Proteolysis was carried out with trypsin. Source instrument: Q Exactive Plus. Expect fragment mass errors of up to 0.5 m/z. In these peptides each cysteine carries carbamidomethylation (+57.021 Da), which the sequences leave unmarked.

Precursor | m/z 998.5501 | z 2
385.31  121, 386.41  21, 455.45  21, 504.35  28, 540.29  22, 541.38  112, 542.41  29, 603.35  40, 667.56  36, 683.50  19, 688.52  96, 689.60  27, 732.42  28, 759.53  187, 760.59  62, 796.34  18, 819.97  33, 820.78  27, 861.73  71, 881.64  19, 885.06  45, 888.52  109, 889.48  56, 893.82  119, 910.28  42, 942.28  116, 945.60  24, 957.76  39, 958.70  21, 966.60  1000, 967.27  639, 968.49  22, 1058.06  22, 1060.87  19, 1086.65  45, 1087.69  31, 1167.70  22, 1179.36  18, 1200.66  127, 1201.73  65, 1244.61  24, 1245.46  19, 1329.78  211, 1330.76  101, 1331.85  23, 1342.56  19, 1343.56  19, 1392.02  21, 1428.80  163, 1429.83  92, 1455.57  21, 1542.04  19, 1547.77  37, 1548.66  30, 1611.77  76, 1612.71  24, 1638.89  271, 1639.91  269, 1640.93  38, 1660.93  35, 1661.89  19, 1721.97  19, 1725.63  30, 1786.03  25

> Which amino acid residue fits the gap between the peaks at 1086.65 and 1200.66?
Gap of 114.01 observed, consistent with residue mass 114.04 for asparagine (N).

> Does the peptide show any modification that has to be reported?
Yes, it bears oxidation on M3.

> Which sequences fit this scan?
LPM[Oxidation]PIVENVVEAFGVLPR
Confidence: 99%
Lower-ranked matches: none

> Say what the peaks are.
385.31: y3+, 386.41: y3+ isotope, 455.45: b4+, 540.29: a5+, 541.38: y5+, 542.41: y5+ isotope, 667.56: b6+, 688.52: y6+, 689.60: y6+ isotope, 759.53: y7+, 760.59: y7+ isotope, 819.97: y15++, 888.52: y8+, 889.48: y8+ isotope, 893.82: y16++, 942.28: y17++, 1086.65: y10+, 1087.69: y10+ isotope, 1200.66: y11+, 1201.73: y11+ isotope, 1329.78: y12+, 1330.76: y12+ isotope, 1428.80: y13+, 1429.83: y13+ isotope, 1611.77: b15+, 1612.71: b15+ isotope, 1638.89: y15+, 1639.91: y15+ isotope, 1786.03: y16+